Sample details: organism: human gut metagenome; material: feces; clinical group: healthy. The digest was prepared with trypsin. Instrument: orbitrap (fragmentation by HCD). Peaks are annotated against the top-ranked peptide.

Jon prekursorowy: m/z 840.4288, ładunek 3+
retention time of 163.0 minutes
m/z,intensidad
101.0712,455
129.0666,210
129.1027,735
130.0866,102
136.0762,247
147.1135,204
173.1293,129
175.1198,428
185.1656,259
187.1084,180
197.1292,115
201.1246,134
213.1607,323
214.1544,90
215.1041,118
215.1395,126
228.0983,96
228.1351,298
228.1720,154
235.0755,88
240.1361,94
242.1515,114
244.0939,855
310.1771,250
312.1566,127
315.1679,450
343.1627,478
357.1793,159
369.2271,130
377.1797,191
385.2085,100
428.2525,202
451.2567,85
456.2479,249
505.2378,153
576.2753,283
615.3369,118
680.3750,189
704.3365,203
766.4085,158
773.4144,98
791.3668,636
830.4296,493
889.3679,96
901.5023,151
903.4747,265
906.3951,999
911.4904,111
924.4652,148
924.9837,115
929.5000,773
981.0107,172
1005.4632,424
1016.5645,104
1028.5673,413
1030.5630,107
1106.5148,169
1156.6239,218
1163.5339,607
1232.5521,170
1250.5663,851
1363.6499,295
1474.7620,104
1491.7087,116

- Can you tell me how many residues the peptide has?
  Residues: 24.

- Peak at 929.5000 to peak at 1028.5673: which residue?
  Delta = 99.0673; match: valine (V) (residue mass 99.0684).

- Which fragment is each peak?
  immonium Q: 101.0712
int(LS-CO): 173.1293
y1: 175.1198
int(VD-CO): 187.1084
int(LS): 201.1246
int(QL-CO): 214.1544
int(VD): 215.1041
int(VQ): 228.1351
b2: 228.1720
int(QL): 242.1515
y3: 377.1797
int(VQLS): 428.2525
b9-H2O++: 456.2479
y4: 505.2378
y5: 576.2753
y6: 704.3365
b7: 773.4144
y7: 791.3668
b8: 830.4296
y8-NH3: 889.3679
a9: 901.5023
y8: 906.3951
b9-H2O: 911.4904
b9: 929.5000
y9: 1005.4632
b10: 1028.5673
y10: 1106.5148
b11: 1156.6239
y11: 1163.5339
y12-H2O: 1232.5521
y12: 1250.5663
y13: 1363.6499
y14: 1491.7087

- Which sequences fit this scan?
  VKVETTDGVVQLSGTVDSQAQSDR - 99%

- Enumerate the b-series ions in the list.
  b2, b7, b8, b9, b10 and b11.

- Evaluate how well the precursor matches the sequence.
  The calculated m/z comes out at 840.4243, for an error of +5.3 ppm.

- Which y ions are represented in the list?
  y1, y3, y4, y5, y6, y7, y8, y9, y10, y11, y12, y13 and y14.

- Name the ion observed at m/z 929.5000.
  The ion b9 accounts for m/z 929.5000: the first 9 residues (VKVETTDGV), charge 1+.